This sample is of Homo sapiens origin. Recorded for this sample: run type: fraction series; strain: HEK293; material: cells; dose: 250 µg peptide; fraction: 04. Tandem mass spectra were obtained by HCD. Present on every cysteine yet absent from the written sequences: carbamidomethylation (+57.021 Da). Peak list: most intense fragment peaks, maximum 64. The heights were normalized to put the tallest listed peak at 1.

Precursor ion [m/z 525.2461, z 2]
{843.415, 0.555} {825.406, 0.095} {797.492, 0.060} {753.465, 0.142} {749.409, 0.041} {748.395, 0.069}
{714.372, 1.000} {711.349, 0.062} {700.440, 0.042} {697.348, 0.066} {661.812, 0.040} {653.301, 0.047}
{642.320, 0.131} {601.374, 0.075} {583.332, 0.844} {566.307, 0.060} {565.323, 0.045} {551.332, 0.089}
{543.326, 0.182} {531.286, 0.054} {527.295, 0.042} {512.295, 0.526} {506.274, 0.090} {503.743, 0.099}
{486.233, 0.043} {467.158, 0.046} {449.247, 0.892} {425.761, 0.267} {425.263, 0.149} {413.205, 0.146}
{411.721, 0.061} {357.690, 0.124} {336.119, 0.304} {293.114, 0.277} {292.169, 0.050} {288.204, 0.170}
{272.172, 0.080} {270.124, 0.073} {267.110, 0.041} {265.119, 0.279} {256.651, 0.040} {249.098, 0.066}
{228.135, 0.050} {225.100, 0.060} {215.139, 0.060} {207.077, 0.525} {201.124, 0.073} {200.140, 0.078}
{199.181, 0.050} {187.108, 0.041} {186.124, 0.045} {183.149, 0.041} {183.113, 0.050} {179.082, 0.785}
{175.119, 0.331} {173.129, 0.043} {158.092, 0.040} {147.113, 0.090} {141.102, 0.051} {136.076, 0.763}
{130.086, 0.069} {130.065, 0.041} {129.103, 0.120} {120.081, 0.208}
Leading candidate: [+43.0058]-YEMASHLR (confidence 99%)
Modified residues: carbamylation on the N-terminus
Calculated mass: 1048.4760 Da
Source protein: Profilin-1 (PFN1, P07737)
Protein's organism: Homo sapiens
Order not fixed by the main ion series: none
Peaks accounted for: 175.119 -> y1 | 288.204 -> y2 | 425.263 -> y3 | 512.295 -> y4 | 256.651 -> y4++ | 583.332 -> y5 | 292.169 -> y5++ | 714.372 -> y6 | 357.690 -> y6++ | 843.415 -> y7 | 207.077 -> b1 | 336.119 -> b2 | 467.158 -> b3 | 158.092 -> y1-NH3 | 565.323 -> y5-H2O | 566.307 -> y5-NH3 | 697.348 -> y6-NH3 | 825.406 -> y7-H2O | 413.205 -> y7-H2O++ | 179.082 -> a1 | 225.100 -> int SH | 136.076 -> imm Y